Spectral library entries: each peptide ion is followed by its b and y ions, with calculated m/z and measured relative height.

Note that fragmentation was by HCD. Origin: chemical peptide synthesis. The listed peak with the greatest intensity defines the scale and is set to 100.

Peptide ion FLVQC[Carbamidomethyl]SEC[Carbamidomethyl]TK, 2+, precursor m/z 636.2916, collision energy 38
147.113 86 y1
248.160 43 y2
261.160 100 b2
408.191 52 y3
624.266 33 y5
784.296 44 y6
912.355 18 y7
1011.423 35 y8

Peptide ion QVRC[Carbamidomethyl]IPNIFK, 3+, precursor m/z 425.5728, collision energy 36
147.113 66 y1
228.134 22 b2
294.181 100 y2
309.684 15 y5^2
384.235 46 b3
407.265 23 y3
521.308 30 y4
544.266 86 b4
618.361 62 y5
657.350 7 b5
868.446 5 b7

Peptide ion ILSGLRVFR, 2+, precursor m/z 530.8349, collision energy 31
175.119 100 y1
227.175 69 b2
289.182 2 y4^2
314.207 10 b3
322.187 12 y2
371.229 4 b4
374.235 10 y6^2
417.751 35 y7^2
421.256 20 y3
474.293 48 y8^2
640.414 11 b6
739.482 12 b7
747.462 3 y6
834.494 37 y7
886.551 59 b8
947.578 12 y8

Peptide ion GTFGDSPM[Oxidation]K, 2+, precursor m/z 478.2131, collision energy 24
147.113 5 y1
159.076 20 b2
294.148 1 y2
363.166 2 b4
391.201 12 y3
399.179 100 y7^2
449.702 4 y8^2
593.260 17 y5
650.281 85 y6
797.350 70 y7

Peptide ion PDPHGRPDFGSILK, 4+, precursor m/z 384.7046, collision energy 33
147.113 91 y1
213.087 100 b2
224.103 4 b4^2
260.197 55 y2
291.472 32 b8^3
330.664 52 b6^2
359.502 2 b10^3
373.281 5 y3
409.560 14 y11^3
426.207 12 b12^3
436.704 24 b8^2
441.910 8 y12^3
460.313 7 y4
517.334 8 y5
538.749 18 b10^2
545.306 18 y10^2
582.265 18 b11^2
613.836 13 y11^2
660.321 13 b6
664.403 4 y6
876.483 2 y8

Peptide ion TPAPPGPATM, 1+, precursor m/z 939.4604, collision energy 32
199.108 3 b2
251.106 2 y2
270.145 5 b3
322.143 1 y3
367.198 6 b4
419.196 5 y4
464.250 1 b5
476.217 3 y5
521.272 5 b6
573.270 19 y6
670.323 100 y7
689.362 1 b8
741.360 4 y8
790.409 1 b9
838.413 1 y9

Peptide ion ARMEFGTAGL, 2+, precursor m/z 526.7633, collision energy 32
132.102 100 y1
189.123 87 y2
488.229 25 b4
635.297 22 b5
793.366 64 b7
864.403 48 b8
921.425 55 b9

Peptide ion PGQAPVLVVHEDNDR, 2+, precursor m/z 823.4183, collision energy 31
155.081 3 b2
175.119 12 y1
283.140 62 b3
354.177 46 b4
404.189 13 y3
451.230 4 b5
519.216 6 y4
548.773 5 y9^2
550.298 5 b6
646.833 24 y11^2
648.258 9 y5
663.382 8 b7
682.352 8 y12^2
746.381 1 y13^2
762.451 7 b8
774.892 8 y14^2
785.317 27 y6
861.519 2 b9
884.386 33 y7
983.454 24 y8
998.578 3 b10
1096.538 24 y9
1195.607 9 y10
1292.659 100 y11
1363.696 15 y12
1471.718 1 b14

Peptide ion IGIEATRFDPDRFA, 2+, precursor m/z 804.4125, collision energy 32
171.113 3 b2
237.123 3 y2
284.197 2 b3
393.224 23 y3
413.239 2 b4
598.296 6 y10^2
605.304 100 y5
686.354 12 b12^2
720.331 2 y6
759.889 3 b13^2
1003.521 97 b9
1215.600 10 b11

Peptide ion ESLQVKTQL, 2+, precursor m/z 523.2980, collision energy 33
132.102 41 y1
217.082 41 b2
260.160 13 y2
330.166 5 b3
358.719 5 y6^2
361.208 26 y3
415.261 5 y7^2
458.225 11 b4
489.303 93 y4
557.293 9 b5
588.372 100 y5
716.430 56 y6
786.436 9 b7
829.514 17 y7
914.494 6 b8
916.546 5 y8

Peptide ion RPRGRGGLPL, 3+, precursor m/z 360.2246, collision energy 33
132.102 6 y1
205.635 2 b3^2
229.155 100 y2
254.161 4 b2
312.196 7 b5^2
340.707 4 b6^2
369.218 70 b7^2
413.256 4 y8^2
425.760 48 b8^2
461.783 9 y9^2
669.404 6 y7
737.428 5 b7